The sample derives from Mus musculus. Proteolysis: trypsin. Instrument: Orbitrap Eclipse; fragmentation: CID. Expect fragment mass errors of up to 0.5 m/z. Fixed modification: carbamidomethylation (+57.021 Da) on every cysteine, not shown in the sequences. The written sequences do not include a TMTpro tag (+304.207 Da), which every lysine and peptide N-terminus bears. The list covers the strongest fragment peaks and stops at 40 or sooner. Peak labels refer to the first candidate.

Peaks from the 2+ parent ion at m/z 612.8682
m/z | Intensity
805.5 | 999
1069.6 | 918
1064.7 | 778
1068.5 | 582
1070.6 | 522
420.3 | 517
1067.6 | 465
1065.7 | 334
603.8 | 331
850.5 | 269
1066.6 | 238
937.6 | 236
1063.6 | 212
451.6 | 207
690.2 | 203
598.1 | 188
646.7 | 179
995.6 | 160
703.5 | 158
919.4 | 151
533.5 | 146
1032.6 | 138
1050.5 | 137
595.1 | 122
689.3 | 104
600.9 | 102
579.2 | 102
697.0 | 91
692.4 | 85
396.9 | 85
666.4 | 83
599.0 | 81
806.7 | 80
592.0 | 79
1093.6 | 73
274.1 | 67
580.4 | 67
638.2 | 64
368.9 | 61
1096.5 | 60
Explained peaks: 420.3 -> b1 | 533.5 -> b2 | 579.2 -> y5 | 603.8 -> p-H2O(2+) | 646.7 -> b3 | 692.4 -> y6 | 703.5 -> b4 | 805.5 -> y7 | 850.5 -> b5 | 919.4 -> b6-H2O | 937.6 -> b6 | 1032.6 -> b7-H2O | 1050.5 -> b7
First choice: DLLGFSLR (0.99)
Monoisotopic mass: 1223.7199 Da | Error: +1.6 ppm | Intensity explained: 36% | Bonds covered: 7 of 7 | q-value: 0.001 | Protein match: Phosphoserine aminotransferase (Psat1, Q99K85) | Location: 215-222 | Observed mass: 1223.722 Da | Residues whose order the peaks leave open: none